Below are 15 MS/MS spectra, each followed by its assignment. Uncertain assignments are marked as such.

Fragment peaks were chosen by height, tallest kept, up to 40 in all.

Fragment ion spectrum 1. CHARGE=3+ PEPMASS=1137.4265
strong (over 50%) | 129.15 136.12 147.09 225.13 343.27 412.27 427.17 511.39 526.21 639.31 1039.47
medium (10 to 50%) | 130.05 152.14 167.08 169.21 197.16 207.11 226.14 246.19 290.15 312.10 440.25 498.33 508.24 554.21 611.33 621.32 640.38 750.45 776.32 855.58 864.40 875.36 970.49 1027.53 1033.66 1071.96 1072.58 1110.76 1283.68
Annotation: none
Peptide: unidentified

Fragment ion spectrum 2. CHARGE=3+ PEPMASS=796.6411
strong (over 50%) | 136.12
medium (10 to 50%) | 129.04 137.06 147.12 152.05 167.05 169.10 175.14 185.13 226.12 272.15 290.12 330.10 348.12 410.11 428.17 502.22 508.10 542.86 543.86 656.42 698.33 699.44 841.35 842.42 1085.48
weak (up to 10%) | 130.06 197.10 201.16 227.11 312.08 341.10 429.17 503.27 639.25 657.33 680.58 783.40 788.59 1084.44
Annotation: none
Peptide: none found

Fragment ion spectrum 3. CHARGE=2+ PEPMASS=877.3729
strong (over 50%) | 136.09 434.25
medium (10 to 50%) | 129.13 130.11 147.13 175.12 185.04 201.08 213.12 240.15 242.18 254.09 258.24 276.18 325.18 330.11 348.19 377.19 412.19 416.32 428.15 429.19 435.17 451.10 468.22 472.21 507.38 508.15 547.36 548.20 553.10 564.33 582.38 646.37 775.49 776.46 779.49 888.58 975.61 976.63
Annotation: none
Peptide: unassigned

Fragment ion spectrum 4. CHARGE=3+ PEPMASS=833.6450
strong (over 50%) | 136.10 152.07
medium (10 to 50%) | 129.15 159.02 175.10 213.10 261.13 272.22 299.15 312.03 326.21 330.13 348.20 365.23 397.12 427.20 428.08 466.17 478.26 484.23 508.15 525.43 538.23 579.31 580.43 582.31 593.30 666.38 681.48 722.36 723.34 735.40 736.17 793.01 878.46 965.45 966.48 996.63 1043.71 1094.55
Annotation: none
Peptide: unknown

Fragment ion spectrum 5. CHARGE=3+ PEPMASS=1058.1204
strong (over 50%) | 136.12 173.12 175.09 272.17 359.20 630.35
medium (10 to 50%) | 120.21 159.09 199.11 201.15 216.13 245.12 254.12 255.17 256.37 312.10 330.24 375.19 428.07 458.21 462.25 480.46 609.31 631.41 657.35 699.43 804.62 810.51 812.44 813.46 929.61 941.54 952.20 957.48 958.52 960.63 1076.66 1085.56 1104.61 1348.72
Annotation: none
Peptide: unassigned

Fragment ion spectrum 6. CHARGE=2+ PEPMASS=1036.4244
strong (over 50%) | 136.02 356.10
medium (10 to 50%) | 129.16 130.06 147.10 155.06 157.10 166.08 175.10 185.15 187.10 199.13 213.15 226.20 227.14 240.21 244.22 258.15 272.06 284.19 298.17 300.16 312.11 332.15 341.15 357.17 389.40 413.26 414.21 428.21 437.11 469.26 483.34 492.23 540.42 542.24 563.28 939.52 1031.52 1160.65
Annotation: none
Peptide: none found

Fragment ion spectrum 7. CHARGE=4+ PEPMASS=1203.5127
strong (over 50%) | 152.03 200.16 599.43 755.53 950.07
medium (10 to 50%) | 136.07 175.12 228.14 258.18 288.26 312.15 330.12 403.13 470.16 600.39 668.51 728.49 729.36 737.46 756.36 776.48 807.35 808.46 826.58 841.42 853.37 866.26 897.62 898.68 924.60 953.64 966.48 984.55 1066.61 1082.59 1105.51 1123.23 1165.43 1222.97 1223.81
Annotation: none
Peptide: no peptide assigned

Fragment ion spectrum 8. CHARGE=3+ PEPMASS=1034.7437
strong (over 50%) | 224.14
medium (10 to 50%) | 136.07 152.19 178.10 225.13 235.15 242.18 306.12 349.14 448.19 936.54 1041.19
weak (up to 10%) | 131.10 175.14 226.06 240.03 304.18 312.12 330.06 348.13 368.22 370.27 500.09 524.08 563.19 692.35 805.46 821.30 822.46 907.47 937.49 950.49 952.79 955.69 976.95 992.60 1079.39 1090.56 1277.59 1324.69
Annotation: none
Peptide: no peptide assigned

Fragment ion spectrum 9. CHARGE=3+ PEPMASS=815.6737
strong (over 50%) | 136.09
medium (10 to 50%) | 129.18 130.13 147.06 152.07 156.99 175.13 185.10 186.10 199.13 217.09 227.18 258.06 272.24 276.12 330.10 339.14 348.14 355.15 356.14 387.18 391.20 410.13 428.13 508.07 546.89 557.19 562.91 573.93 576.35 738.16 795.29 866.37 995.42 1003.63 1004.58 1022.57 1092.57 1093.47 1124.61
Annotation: none
Peptide: no peptide assigned

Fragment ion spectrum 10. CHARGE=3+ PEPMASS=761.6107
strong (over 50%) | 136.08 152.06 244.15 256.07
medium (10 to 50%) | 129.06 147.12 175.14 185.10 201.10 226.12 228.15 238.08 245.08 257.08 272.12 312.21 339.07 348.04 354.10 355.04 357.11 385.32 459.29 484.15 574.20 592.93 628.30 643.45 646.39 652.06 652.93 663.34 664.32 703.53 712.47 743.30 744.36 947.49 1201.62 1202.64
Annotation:
147.12 → y1 +K
244.15 → y2 +P
459.29 → y4 +SK
574.20 → y5 +D
703.53 → y6 +E
947.49 → y8 +DE
354.10 → b3 +S(ph)DA
129.06 → y1-18
226.12 → y2-18
1201.62 → y11-98
652.06 → y12-98^2+
185.10 → b2-98
256.07 → b3-98
1202.64 → y11-98 isotope
Peptide: S(ph)DAEEDGVTGS(ph)QDEEDSKPK (likely, 70%); or S(ph)DAEEDGVT(ph)GSQDEEDSKPK (long shot, 30%)

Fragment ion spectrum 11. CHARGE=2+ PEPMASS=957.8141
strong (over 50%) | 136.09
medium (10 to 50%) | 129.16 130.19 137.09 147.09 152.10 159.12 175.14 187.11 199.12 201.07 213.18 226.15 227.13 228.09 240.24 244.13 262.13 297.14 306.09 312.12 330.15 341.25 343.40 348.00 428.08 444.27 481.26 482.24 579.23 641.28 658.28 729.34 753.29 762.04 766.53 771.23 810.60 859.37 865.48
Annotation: none
Peptide: none found

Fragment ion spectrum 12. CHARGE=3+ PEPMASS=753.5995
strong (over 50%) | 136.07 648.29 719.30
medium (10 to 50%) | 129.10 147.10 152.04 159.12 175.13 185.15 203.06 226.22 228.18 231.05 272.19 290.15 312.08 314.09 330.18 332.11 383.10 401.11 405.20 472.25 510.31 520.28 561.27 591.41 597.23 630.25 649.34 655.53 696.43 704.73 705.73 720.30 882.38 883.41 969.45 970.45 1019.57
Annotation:
175.13 → y1 +R
290.15 → y2 +D
405.20 → y3 +D
520.28 → y4 +D
591.41 → y5 +A
719.30 → y7 +AG
882.38 → y8 +Y
969.45 → y9 +S
231.05 → b2 +DD
332.11 → b3 +T
561.27 → b6 +SAA
272.19 → y2-18
696.43 → y13-18^2+
314.09 → b3-18
401.11 → b4-18
472.25 → b5-18
203.06 → a2
630.25 → b7-18 or y6-18
648.29 → y6 or b7
136.07 → immonium Y
720.30 → y7 isotope
970.45 → y9 isotope
Peptide: DDTSAASSDSDS(ph)ASYAGADDDR (long shot, 20%); or DDTSAAS(ph)SDSDSASYAGADDDR (long shot, 20%); or DDTSAASSDS(ph)DSASYAGADDDR (long shot, 20%); or DDTSAASS(ph)DSDSASYAGADDDR (long shot, 20%)

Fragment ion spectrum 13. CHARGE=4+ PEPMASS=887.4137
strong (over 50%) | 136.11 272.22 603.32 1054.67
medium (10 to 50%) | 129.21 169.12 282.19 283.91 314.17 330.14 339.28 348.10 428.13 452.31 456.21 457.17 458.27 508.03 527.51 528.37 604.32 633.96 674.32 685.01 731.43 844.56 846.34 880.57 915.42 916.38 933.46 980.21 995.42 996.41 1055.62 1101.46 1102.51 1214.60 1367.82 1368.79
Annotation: none
Peptide: unassigned

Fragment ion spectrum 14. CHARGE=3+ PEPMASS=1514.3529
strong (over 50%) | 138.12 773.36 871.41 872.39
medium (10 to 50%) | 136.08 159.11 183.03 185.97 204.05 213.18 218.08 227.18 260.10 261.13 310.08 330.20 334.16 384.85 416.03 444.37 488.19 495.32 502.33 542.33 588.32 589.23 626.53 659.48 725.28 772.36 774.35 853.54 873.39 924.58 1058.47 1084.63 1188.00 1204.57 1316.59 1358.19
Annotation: none
Peptide: no confident match

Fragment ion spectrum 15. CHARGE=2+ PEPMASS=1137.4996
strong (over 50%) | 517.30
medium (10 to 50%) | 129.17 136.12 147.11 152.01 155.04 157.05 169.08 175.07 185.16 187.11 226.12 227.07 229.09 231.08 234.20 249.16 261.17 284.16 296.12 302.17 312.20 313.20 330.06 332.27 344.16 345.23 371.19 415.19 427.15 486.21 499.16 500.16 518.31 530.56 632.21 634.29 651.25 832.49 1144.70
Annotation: none
Peptide: no confident match

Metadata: Sample organism: Mus musculus. For these measurements the instrument was Orbitrap Fusion Lumos. MS2 resolution: low (0.5 m/z tolerance).